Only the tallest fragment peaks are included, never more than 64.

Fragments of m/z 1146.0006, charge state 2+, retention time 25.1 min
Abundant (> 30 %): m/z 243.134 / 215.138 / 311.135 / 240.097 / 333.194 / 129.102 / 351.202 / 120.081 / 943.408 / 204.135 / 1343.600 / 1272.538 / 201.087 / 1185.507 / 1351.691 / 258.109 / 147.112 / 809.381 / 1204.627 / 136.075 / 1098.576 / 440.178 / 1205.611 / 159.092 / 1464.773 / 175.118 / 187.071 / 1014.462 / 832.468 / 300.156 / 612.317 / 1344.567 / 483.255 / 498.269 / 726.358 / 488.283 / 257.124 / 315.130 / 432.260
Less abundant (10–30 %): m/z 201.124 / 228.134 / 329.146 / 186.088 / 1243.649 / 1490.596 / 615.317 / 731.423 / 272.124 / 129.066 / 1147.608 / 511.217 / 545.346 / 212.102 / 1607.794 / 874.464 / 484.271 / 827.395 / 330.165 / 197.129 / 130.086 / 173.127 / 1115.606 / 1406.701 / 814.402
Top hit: LEIGEQMM(ox)ASGNAGC(cam)NNFFGK
Confidence in the match: highly likely
Alternative assignments: LEIGEQM(ox)MASGNAGC(cam)NNFFGK, less likely
Calculated monoisotopic mass: 2289.9817 Da | Explained intensity: 34% | Backbone bonds with an ion: 11 of 20 | From protein: Heat shock protein HslJ (VC_1663, Q9KRH9) | Location: 61-81 | Observed mass: 2289.987 Da | Order not shown by the fragments: L1-E2, I3-M7, M8-A9, G11-A13, G14-C15
Peaks accounted for (first sequence):
y1 147.112
y2 204.135
y3 351.202
y4 498.269
y5 612.317
y6 726.358
y8 943.408
y11 1185.507
y12 1272.538
y14 1490.596
b2 243.134
y1-H2O 129.102
y1-NH3 130.086
a2 215.138
int(EIG) 300.156
int(GEQ) 315.130
imm F 120.081
Likely interfering peptide: EQAEAGQLLFGTVDTWLVWK, charge 2, m/z 1146.09; its peaks: b2 258.109, b3 329.146, y2 333.194, y3 432.260, y4 545.346, y5 731.423, y6 832.468, y9 1147.608, y10 1204.627

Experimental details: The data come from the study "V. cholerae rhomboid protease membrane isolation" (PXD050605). The origin of the sample is Vibrio cholerae O1 biovar El Tor str. N16961. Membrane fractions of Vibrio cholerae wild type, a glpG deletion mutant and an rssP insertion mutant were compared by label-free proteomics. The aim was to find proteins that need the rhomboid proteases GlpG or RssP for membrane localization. Experimental condition: strain: N16961; material: membrane fraction; fraction: gel band 10. Proteins were subjected to digestion with trypsin. Instrument used: Orbitrap Fusion Lumos.